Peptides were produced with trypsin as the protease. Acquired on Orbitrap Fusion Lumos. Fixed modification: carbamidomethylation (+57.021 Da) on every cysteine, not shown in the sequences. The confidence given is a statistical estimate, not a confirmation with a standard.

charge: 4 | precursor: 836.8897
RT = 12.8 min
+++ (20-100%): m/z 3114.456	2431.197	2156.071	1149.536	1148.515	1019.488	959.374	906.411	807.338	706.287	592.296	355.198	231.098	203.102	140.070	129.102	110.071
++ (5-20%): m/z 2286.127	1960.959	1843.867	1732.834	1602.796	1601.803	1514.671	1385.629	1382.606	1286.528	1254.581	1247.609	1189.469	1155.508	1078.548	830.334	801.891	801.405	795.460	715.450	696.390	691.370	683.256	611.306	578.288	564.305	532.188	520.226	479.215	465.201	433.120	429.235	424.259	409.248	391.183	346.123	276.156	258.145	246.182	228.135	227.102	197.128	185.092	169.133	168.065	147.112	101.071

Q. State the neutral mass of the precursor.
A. A neutral mass of 3343.530 Da follows from (m/z − 1.00728) × 4.

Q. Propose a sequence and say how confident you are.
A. TEDSDDIHFEPVVQMPEKVELVTGEEDEK
Probability correct: 0.99

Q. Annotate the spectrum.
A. 147.112 (y1) | 276.156 (y2) | 391.183 (y3) | 520.226 (y4) | 706.287 (y6) | 807.338 (y7) | 906.411 (y8) | 1019.488 (y9) | 1148.515 (y10) | 1247.609 (y11) | 1601.803 (y14) | 801.405 (y14^2+) | 1732.834 (y15) | 578.288 (y15^3+) | 2156.071 (y19) | 1078.548 (y19^2+) | 3114.456 (y27) | 231.098 (b2) | 346.123 (b3) | 1189.469 (b10) | 1286.528 (b11) | 129.102 (y1-H2O) | 258.145 (y2-H2O) | 1843.867 (y16-NH3) | 203.102 (a2) | 169.133 (int(PV-CO)) | 197.128 (int(PV)) | 227.102 (int(EP)) | 228.135 (int(VQ)) | 355.198 (int(PEK)) | 424.259 (int(PVVQ)) | 433.120 (int(DSDD)) | 696.390 (int(PEKVEL)) | 101.071 (immonium Q) | 110.071 (immonium H) | 1602.796 (y14 13C)

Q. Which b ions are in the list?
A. b2, b3, b10 and b11.